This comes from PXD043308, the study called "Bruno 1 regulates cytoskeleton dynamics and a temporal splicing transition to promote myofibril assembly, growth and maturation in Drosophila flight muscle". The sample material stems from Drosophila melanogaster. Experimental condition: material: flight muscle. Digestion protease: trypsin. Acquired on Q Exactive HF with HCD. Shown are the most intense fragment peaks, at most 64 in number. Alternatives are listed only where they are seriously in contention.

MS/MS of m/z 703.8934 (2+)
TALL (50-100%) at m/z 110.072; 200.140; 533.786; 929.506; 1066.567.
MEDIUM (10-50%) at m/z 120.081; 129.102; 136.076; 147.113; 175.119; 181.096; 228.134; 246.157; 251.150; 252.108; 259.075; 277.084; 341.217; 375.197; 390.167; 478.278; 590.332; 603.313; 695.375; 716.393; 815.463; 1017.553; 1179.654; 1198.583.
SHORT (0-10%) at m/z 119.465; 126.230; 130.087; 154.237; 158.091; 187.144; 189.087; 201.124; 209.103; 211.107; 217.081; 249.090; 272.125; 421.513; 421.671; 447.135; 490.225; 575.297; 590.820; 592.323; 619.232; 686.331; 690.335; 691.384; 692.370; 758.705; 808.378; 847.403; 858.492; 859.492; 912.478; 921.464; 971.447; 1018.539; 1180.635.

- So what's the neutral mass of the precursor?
  1405.772 Da, from (m/z − 1.00728) × 2.

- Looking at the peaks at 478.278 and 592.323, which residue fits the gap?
  Observed 114.045, residue mass 114.043, matched to asparagine (N).

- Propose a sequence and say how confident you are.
  * NLLHNVLLDEAR	very strong, 99%

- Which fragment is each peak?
  imm. H at 110.072, y1-NH3 at 158.091, y1 at 175.119, a2 at 200.140, b2-NH3 at 211.107, b2 at 228.134, y2 at 246.157, int LH at 251.150, int HN at 252.108, b3 at 341.217, y3 at 375.197, b4 at 478.278, y4 at 490.225, y9++ at 533.786, b5-NH3 at 575.297, y10++ at 590.332, b5 at 592.323, y5 at 603.313, b6 at 691.384, parent-NH3++ at 695.375, y6 at 716.393, y7 at 815.463, y8-NH3 at 912.478, y8 at 929.506, y9 at 1066.567, y10 at 1179.654

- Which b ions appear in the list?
  b2, b3, b4, b5 and b6.